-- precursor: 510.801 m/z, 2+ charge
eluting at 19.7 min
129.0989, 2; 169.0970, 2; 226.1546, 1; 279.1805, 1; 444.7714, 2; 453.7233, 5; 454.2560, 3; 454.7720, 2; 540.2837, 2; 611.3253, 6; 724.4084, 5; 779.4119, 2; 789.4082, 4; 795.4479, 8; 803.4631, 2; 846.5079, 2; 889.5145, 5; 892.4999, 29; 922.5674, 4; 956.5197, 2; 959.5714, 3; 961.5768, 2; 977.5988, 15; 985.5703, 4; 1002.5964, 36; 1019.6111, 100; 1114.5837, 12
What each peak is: y8 at 892.50 | y7 at 795.45 | y5 at 611.33 | y6 at 724.41 | y4 at 540.28 | b2 at 226.15 | b3-H2O at 279.18
Candidate: KPAIAHRDL
Probability correct: 75%
Could also be: KPAIAHRDI - 25%
The sequence fits with Ile and with Leu.
Measured neutral mass: 1019.587 Da

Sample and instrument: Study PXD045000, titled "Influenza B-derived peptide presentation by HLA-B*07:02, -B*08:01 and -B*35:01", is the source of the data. The specimen is from Homo sapiens. Sample conditions: strain: C1R.B*07:02; material: B-lymphoblastoid cells; genotype: transfected with HLA-B*07:02; treatment: uninfected; extract: HLA class I peptides immunopurified with W6/32 antibody; fraction: pool 9. Sample preparation did not include digestion with a protease. Run on Q Exactive.